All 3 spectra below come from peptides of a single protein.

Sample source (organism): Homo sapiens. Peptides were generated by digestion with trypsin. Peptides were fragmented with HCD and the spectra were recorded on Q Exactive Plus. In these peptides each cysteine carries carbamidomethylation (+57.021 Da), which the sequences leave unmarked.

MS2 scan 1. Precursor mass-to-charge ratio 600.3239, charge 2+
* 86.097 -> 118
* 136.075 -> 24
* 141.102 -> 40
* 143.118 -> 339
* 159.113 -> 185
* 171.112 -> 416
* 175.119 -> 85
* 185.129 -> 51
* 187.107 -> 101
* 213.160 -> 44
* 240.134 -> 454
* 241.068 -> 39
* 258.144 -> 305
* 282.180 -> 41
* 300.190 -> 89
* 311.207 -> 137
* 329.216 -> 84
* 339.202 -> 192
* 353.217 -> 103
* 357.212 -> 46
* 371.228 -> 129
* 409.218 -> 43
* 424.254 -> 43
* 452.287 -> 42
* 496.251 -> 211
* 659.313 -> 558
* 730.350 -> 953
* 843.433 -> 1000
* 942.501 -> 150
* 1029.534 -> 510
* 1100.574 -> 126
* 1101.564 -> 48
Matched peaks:
175.119  y1 +R
409.218  y3 +FS
496.251  y4 +S
659.313  y5 +Y
730.350  y6 +A
843.433  y7 +L
942.501  y8 +V
1029.534  y9 +S
1100.574  y10 +A
171.112  b2 +VA
258.144  b3 +S
357.212  b4 +V
240.134  b3-H2O
339.202  b4-H2O
452.287  b5-H2O
143.118  a2
329.216  a4
159.113  internal SV-CO
185.129  internal LA
187.107  internal SV
213.160  internal VL
282.180  internal SVL-H2O
300.190  internal SVL
371.228  internal ASVL
86.097  imm(L/I)
136.075  imm(Y)
Top hit: VASVLAYSFSR
Confidence in the match: near certain
Runners-up: n/a

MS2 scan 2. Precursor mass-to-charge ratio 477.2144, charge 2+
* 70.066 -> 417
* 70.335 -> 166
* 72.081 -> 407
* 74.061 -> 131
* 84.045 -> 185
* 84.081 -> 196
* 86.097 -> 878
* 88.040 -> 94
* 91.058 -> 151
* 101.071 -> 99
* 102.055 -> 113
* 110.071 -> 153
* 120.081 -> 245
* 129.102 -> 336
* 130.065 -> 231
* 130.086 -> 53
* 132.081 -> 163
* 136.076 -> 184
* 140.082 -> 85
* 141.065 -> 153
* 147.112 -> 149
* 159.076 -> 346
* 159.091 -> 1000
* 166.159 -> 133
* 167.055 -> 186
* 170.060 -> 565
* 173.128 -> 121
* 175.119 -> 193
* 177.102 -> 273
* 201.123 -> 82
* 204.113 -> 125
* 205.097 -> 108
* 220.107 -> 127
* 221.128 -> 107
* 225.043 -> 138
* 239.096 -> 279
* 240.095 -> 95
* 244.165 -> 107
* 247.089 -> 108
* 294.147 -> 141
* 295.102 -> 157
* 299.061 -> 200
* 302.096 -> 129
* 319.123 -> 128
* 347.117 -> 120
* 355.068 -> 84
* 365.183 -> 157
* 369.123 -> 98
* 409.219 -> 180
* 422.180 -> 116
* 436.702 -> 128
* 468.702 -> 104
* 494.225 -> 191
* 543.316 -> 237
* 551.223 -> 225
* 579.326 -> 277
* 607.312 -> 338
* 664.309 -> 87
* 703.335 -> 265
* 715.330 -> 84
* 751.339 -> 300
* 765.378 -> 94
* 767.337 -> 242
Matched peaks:
147.112  y1 +K
294.147  y2 +M[+15.9949]
365.183  y3 +A
494.225  y4 +E
607.312  y5 +I
767.337  y6 +C
347.117  b2 +WC
129.102  y1-H2O
130.086  y1-NH3
319.123  a2
468.702  precursor-NH3++
84.045  imm(E-H2O)
84.081  imm(K-NH3)
86.097  imm(L/I)
102.055  imm(E)
159.091  imm(W)
Top hit: WCIEAM[+15.9949]K
Confidence in the match: near certain
Runners-up: n/a

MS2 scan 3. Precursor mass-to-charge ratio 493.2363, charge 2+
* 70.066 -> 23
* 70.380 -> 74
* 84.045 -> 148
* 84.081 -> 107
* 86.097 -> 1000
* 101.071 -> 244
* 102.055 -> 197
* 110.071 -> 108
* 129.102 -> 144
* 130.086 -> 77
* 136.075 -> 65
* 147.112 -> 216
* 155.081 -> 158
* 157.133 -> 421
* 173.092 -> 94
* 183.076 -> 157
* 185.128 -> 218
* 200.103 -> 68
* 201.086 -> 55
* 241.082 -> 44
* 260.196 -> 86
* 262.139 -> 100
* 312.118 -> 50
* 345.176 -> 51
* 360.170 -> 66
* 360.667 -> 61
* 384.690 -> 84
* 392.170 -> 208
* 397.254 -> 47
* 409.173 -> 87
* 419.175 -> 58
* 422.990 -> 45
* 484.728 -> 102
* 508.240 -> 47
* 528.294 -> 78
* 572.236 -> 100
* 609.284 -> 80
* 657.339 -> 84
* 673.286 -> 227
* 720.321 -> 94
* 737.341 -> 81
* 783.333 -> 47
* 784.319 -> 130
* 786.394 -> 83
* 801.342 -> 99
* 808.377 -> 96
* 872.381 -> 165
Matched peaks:
147.112  y1 +K
262.139  y2 +D
409.173  y3 +M[+15.9949]
572.236  y4 +Y
673.286  y5 +T
801.342  y6 +Q
872.381  y7 +A
185.128  b2 +LA
129.102  y1-H2O
130.086  y1-NH3
345.176  y3-CH4SO
508.240  y4-CH4SO
609.284  y5-CH4SO
737.341  y6-CH4SO
783.333  y6-H2O
784.319  y6-NH3
392.170  y6-H2O++
808.377  y7-CH4SO
157.133  a2
200.103  internal AQ
84.045  imm(Q-NH3)
84.081  imm(K-NH3)
86.097  imm(L/I)
101.071  imm(Q)
136.075  imm(Y)
Top hit: LAQTYM[+15.9949]DK
Confidence in the match: near certain
Runners-up: n/a

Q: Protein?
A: Amyloid protein-binding protein 2 (APPBP2, Q92624).

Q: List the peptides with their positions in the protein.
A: VASVLAYSFSR (93-103), LAQTYMDK (188-195), WCIEAMK (228-234).

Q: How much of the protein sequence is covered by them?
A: Of 585 residues, they cover 26 (4%).